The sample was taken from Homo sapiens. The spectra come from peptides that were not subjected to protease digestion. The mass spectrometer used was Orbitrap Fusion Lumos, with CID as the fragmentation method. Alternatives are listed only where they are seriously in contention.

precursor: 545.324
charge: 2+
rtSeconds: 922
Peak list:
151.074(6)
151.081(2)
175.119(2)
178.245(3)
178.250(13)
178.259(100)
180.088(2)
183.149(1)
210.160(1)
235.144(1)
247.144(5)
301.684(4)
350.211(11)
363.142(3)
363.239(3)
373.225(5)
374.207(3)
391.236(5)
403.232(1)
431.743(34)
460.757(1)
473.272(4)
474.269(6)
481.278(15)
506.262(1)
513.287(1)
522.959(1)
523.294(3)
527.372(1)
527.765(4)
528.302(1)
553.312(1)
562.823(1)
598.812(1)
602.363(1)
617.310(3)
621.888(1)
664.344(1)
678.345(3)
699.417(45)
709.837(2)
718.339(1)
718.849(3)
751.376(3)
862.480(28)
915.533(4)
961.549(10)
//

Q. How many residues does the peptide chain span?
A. Residues: 9.

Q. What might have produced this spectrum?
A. KVYPKAVER, probability 99%

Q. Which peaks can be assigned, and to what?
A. 175.12 [y1]; 403.23 [y3]; 474.27 [y4]; 602.36 [y5]; 301.68 [y5(2+)]; 699.42 [y6]; 350.21 [y6(2+)]; 862.48 [y7]; 431.74 [y7(2+)]; 961.55 [y8]; 481.28 [y8(2+)]; 391.24 [b3]; 915.53 [b8]; 210.16 [b2-18]; 373.23 [b3-18]; 374.21 [b3-17]; 363.24 [a3]

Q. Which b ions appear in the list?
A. b3 and b8.

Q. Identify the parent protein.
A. Microtubule-associated serine/threonine-protein kinase 4 (MAST4, O15021), residues 1575 to 1583.